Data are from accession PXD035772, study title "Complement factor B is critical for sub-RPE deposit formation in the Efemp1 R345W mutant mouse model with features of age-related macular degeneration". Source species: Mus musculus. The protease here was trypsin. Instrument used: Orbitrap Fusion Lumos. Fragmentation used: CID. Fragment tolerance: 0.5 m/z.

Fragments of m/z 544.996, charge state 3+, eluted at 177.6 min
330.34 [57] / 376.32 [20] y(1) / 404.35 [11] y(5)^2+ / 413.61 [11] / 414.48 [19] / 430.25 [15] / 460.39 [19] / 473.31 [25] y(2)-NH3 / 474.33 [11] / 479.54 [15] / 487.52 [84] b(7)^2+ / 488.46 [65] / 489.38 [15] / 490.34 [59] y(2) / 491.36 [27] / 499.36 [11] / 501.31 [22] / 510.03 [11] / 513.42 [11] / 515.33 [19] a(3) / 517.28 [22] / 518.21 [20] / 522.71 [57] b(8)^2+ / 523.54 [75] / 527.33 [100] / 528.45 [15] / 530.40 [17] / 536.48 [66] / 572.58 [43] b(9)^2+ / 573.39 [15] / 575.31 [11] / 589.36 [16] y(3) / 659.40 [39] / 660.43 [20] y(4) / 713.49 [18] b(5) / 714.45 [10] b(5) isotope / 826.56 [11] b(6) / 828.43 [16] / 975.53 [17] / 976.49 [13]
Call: (tmt)-DVVAVIM(ox)AVNK(tmt) [0.99]
Modifications: a TMT 6/10/11-plex tag on the N-terminus, oxidation on M7 and a TMT 6/10/11-plex tag on K11 | Chemical formula: C67[13C]8H131N15[15N]2O20S | Matched intensity: 35% | Backbone bonds with an ion: 6 of 10 | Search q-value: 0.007 | Organism: Mus musculus | Order taken from the database: D1-V5